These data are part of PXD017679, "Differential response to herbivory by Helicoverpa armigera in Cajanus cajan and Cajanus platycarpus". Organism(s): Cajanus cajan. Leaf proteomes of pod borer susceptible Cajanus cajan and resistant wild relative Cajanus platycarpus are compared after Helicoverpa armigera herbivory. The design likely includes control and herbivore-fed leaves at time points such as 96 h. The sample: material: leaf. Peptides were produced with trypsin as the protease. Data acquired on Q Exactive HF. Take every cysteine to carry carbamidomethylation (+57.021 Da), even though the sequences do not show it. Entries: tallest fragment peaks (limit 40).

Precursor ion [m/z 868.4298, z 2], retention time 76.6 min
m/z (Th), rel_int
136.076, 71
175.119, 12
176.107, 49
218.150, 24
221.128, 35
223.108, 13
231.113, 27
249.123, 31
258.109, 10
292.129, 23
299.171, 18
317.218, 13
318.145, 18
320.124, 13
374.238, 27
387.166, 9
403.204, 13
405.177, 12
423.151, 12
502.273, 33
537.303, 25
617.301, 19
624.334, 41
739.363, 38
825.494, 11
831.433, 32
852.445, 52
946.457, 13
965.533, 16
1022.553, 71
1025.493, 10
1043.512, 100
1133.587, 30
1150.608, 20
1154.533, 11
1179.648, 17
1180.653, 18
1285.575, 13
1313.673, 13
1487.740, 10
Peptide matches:
1. FTSSYQGIIDSYGVAK [near certain, 99%]
Calculated monoisotopic mass: 1734.8465 Da; Matched intensity: 61%; Protein match: V-type proton ATPase subunit a (KK1_021880, A0A151TMK3); Measured neutral mass: 1734.845 Da
Ions assigned:
218.150,y2
317.218,y3
374.238,y4
537.303,y5
624.334,y6
739.363,y7
852.445,y8
965.533,y9
1022.553,y10
1150.608,y11
1313.673,y12
1487.740,y14
249.123,b2
1133.587,y11-NH3
231.113,b2-H2O
318.145,b3-H2O
405.177,b4-H2O
221.128,a2
292.129,internal YQ
299.171,internal QGI
423.151,internal DSYG
136.076,Imm-Y